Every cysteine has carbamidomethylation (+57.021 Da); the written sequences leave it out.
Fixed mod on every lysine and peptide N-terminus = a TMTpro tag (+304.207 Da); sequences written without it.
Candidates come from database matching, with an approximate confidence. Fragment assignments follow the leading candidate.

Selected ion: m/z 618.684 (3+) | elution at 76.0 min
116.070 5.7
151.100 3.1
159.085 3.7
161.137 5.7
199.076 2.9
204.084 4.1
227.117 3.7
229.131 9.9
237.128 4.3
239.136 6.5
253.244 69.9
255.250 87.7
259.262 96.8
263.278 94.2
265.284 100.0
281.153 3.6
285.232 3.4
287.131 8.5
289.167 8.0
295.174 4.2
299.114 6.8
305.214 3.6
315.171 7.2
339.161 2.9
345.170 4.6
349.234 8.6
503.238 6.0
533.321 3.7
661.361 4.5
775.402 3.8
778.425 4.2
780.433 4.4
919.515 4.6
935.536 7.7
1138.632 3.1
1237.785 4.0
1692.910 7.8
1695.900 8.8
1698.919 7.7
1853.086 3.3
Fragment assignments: y4 (503.24), y5 (935.54), y9^2 (661.36), b2 (533.32), b6 (919.52), y2-NH3 (229.13), tag ion (305.21)
Top candidate: LDTAVDKPCAR
P(correct): 90%
Chemical formula: C67[13C]14H138N18[15N]4O24S; Matched intensity: 6%; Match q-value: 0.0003; Order taken from the database: L1-D2, T3-D6, P8-R11

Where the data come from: Taxonomy: Cricetulus griseus. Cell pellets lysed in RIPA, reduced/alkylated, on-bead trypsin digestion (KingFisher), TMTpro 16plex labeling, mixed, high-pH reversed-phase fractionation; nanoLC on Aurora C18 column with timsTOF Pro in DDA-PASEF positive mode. Sample details: run type: fraction series; strain: CHO-K1 GS; material: cells; extract: tryptic peptides, high pH reversed-phase fraction; fraction: fraction 3. Digestion enzyme: trypsin. The mass spectrometer used for acquisition was timsTOF Pro.